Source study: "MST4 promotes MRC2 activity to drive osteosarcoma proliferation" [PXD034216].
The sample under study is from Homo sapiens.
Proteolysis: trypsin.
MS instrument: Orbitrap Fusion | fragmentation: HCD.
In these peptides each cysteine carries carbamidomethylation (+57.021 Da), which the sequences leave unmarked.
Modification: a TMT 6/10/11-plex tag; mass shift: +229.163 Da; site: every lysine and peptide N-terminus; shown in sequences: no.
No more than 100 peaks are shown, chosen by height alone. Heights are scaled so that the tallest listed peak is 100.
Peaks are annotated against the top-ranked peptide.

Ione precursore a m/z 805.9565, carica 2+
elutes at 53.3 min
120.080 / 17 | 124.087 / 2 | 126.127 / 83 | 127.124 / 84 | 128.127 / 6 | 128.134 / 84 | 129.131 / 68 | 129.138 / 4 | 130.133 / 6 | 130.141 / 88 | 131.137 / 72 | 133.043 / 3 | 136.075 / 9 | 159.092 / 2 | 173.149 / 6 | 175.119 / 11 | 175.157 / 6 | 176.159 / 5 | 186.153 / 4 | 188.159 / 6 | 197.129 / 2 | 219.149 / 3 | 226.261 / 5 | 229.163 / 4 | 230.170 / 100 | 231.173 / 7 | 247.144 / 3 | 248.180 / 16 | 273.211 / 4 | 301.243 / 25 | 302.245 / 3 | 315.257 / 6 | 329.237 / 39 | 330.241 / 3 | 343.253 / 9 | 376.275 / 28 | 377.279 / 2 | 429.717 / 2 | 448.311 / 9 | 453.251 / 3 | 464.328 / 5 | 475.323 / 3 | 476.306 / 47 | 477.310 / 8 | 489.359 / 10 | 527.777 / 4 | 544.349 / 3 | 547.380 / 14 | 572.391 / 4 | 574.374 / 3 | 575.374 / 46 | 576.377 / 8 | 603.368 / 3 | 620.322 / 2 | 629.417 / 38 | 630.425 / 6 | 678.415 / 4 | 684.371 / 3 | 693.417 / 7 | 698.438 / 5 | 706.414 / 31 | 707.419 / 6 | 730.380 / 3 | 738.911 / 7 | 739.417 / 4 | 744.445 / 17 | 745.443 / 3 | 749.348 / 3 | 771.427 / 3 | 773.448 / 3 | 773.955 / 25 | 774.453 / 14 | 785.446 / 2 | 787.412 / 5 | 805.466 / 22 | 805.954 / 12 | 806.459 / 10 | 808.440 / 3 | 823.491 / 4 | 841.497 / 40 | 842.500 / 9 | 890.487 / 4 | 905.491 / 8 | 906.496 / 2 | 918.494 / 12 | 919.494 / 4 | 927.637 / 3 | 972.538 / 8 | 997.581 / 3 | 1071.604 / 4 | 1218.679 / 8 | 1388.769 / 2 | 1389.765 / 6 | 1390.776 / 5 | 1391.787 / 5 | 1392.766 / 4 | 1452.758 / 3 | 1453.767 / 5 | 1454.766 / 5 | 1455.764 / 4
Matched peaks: 120.080 imm F; 126.127 reporter ion; 127.124 reporter ion; 128.127 reporter ion; 128.134 reporter ion; 129.131 reporter ion; 129.138 reporter ion; 130.133 reporter ion; 130.141 reporter ion; 131.137 reporter ion; 230.170 whole tag; 231.173 whole tag M+1; 301.243 a1; 302.245 a1 M+1; 329.237 b1; 330.241 b1 M+1; 376.275 y1; 377.279 y1 M+1; 448.311 a2; 453.251 y6++; 476.306 b2; 477.310 b2 M+1; 489.359 y2; 547.380 a3; 575.374 b3; 576.377 b3 M+1; 629.417 y4-CH4SO; 630.425 y4-CH4SO M+1; 678.415 a4; 693.417 y4; 706.414 b4; 707.419 b4 M+1; 744.445 y5-CH4SO; 745.443 y5-CH4SO M+1; 773.955 p-CH4SO++; 774.453 p-CH4SO++ M+1; 805.954 p++; 806.459 p++ M+1; 808.440 y5; 841.497 y6-CH4SO; 842.500 y6-CH4SO M+1; 905.491 y6; 906.496 y6 M+1; 918.494 b6; 919.494 b6 M+1; 972.538 y7-CH4SO; 1071.604 y8-CH4SO; 1218.679 y9-CH4SO
Plausible peptides:
* VFVMPN[+0.9840]GM[+15.9949]LK | 99%
Modifications: deamidation on N6 and oxidation on M8
Chemical formula: C68[13C]8H125N13[15N]2O18S2
Precursor error: +0.4 ppm
Share of listed intensity explained: 82%
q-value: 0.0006
From protein: Proteasome activator complex subunit 3 (PSME3, P61289)
Location: 101-110